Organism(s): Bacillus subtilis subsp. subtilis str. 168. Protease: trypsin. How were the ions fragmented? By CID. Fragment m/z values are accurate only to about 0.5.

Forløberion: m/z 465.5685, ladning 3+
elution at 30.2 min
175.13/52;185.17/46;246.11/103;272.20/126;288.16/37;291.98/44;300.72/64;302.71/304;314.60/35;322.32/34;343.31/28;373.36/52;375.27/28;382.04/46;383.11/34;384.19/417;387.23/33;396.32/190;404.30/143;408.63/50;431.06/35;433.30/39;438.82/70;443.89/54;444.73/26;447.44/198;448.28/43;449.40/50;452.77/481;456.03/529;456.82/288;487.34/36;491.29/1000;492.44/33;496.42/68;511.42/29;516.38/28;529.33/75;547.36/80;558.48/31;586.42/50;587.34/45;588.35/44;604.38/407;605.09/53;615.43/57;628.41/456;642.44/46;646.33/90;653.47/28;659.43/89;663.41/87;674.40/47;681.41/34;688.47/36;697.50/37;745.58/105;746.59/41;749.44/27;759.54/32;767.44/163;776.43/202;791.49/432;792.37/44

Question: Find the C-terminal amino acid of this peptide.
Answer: R, that is, arginine.

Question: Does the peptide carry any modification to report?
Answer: Nope.

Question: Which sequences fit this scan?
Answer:
1) KPTDSVYISNDR, 99%

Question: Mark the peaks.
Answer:
y4 491.29
b8++ 452.77
b6 628.41
b7 791.49
y6++ 384.19
y5 604.38
y5++ 302.71
b7++ 396.32
y6 767.44
y3 404.30
y2-H2O 272.20
y4++ 246.11
b5 529.33
b9++ 496.42
y1 175.13
b7 M+1 792.37
y4 M+1 492.44

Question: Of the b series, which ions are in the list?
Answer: b5, b6, b7, b8 and b9.

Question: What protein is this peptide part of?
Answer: 5-deoxy-glucuronate isomerase (iolB, P42413), residues 86 to 97.

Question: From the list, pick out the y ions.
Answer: y1, y3, y4, y5 and y6.

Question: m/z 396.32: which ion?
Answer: Identity of m/z 396.32: b7++ - the first 7 residues (KPTDSVY), charge 2+.